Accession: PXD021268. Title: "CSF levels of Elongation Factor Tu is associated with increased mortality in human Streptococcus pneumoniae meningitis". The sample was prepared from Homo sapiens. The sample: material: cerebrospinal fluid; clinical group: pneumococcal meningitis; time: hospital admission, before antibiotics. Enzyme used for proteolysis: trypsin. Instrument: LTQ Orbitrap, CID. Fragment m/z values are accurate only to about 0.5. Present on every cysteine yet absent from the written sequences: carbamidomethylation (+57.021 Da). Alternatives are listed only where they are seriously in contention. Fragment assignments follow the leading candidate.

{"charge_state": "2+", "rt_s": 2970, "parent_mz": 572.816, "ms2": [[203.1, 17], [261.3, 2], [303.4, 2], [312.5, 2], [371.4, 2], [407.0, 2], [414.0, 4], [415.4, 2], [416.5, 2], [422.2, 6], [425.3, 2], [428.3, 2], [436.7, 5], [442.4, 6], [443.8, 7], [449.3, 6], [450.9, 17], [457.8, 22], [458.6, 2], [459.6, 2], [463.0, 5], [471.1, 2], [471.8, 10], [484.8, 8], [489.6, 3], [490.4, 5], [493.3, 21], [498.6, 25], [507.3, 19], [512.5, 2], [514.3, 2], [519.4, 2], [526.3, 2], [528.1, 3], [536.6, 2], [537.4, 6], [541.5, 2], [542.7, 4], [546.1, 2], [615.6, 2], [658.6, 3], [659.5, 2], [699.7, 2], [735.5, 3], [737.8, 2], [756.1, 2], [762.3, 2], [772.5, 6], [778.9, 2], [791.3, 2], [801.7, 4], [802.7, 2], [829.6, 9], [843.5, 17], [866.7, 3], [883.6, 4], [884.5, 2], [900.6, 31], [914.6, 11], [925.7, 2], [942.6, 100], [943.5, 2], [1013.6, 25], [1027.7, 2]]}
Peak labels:
203.1: y(2)
261.3: b(2)
658.6: b(5)
772.5: b(6)
843.5: b(7)
942.6: b(8)
471.8: b(8)++
1013.6: b(9)
914.6: a(8)
943.5: b(8) isotope
Best match: IFFHLNAVAL [99%]
Modified residues: none
Calculated monoisotopic mass: 1143.6441 Da
Backbone bonds with an ion: 6 of 9
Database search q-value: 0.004
Protein: Alpha-1B-glycoprotein (A1BG, P04217)
Location: 262-271